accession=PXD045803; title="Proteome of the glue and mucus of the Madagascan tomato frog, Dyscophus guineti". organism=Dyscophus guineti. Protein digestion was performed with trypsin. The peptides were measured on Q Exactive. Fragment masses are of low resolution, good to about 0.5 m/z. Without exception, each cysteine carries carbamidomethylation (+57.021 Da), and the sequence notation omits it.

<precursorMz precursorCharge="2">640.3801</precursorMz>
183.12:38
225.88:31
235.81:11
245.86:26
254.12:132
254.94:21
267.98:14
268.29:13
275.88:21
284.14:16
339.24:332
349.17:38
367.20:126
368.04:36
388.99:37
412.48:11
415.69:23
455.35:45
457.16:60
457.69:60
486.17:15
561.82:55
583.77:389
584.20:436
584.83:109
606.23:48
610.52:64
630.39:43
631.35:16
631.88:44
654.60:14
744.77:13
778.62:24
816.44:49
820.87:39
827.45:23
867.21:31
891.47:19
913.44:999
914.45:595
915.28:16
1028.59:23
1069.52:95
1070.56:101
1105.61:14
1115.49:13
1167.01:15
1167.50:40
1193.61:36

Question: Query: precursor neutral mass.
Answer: The calculation (m/z − 1.00728) × 2 returns 1278.746 Da.

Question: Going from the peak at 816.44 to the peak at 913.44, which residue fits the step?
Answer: Here the gap is 97.00, a match for proline (P) with its residue mass of 97.05.

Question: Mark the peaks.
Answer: 913.44 y7+, 914.45 y7+ iso1, 584.20 y10++, 339.24 a4+, 367.20 b4+, 1069.52 y9+, 457.16 y7++, 816.44 y6+, 630.39 y5+, 349.17 b4-H2O+, 183.12 a2+, 368.04 b4+ iso1, 891.47 b8+, 631.35 y5+ iso1, 1105.61 b10+

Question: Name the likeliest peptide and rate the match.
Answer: IPGVPWQIITR
P(correct): 99%

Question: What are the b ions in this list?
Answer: b4, b8 and b10.

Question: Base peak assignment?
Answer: mz=913.44; ion=y7+; description=the last 7 residues (PWQIITR), charge 1+

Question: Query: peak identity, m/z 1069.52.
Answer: The m/z 1069.52 peak is y9+, meaning the last 9 residues (GVPWQIITR), charge 1+.